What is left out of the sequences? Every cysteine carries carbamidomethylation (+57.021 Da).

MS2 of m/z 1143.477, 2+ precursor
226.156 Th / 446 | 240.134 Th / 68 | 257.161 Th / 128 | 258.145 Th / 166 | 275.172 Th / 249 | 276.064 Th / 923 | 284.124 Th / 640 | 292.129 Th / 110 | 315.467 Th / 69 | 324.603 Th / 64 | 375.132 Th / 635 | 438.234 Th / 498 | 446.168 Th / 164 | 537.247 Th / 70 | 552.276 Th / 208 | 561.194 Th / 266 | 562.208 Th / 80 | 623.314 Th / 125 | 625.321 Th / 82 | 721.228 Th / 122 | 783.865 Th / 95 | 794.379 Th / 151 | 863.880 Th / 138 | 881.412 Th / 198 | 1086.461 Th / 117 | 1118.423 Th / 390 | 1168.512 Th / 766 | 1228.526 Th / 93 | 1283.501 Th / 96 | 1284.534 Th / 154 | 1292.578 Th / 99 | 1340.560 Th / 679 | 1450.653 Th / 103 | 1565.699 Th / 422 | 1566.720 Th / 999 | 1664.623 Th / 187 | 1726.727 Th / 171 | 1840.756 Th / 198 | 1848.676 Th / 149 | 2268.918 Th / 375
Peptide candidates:
  DCVADCPKGDGTESGNANYQK (confidence 0.99)
Modified residues: only the fixed ones
Calculated mass: 2284.9325 Da
Backbone bonds with an ion: 13 of 20
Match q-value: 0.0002
Protein match: Uncharacterized protein (SMACR_04854, A0A8S9A155)
Residues: 70-90
Species: Sordaria macrospora
Precursor neutral mass: 2284.939 Da
Residues the ladder does not order: D1-C2, P7-K8, G9-D10, G11-E13, G15-N16, Q20-K21
Peak assignments: b2+ (276.064), y11+ (1168.512), y13+ (1340.560), b3+ (375.132), y3+ (438.234), int. PK (226.156), y15+ (1565.699), b10+ (1118.423), b5+ (561.194), y2+ (275.172), y4+ (552.276), y8+ (881.412), y17+ (1840.756), y2-NH3+ (258.145), b4+ (446.168), y7+ (794.379), b18+ (1848.676), y2-H2O+ (257.161), y5+ (623.314), b6+ (721.228), int. YQ (292.129), y14-H2O+ (1450.653)

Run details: Source species: Sordaria macrospora. Sample details: strain: R19027 (wild type); genotype: wild type; genome: PRJNA391581; material: mycelium; time: 7 days; medium: BMM liquid medium; method: trypsin digestion, pH 8. The peptides come from proteins digested with trypsin.